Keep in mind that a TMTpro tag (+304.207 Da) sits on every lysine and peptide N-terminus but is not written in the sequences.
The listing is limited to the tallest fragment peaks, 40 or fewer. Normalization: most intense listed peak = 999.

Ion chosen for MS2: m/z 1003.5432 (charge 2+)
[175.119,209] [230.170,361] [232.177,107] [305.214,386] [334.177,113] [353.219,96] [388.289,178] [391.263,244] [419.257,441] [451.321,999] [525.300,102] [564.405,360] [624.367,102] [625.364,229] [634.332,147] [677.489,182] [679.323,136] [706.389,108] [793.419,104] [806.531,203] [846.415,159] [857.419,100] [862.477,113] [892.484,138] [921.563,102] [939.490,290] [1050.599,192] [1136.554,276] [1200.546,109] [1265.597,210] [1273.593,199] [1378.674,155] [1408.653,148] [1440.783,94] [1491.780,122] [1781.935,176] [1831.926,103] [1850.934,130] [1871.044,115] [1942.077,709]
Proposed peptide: NM(ox)GFSVEDELLK
Probability: 0.99
Formula: C76[13C]14H146N16[15N]4O28S
Mass error: +1.6 ppm
Share of listed intensity explained: 53%
Observed mass: 2005.072 Da
Order not fixed by the main ion series: G3-S5
Fragment annotation: 451.321 [y1] | 564.405 [y2] | 677.489 [y3] | 806.531 [y4] | 921.563 [y5] | 1050.599 [y6] | 1440.783 [y10] | 419.257 [b1] | 857.419 [b5] | 1200.546 [b8] | 706.389 [b4-CH4SO] | 793.419 [b5-CH4SO] | 892.484 [b6-CH4SO] | 1136.554 [b8-CH4SO] | 1265.597 [b9-CH4SO] | 1378.674 [b10-CH4SO] | 391.263 [a1] | 334.177 [internal FSV] | 305.214 [intact tag]

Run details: Source species: Mus musculus. The sample: strain: C57BL/6J; genotype: wild type; mixed in run: ages 6, 15, 24 and 30 months. Proteolytic enzyme: trypsin. Spectrometer: Orbitrap Fusion Lumos.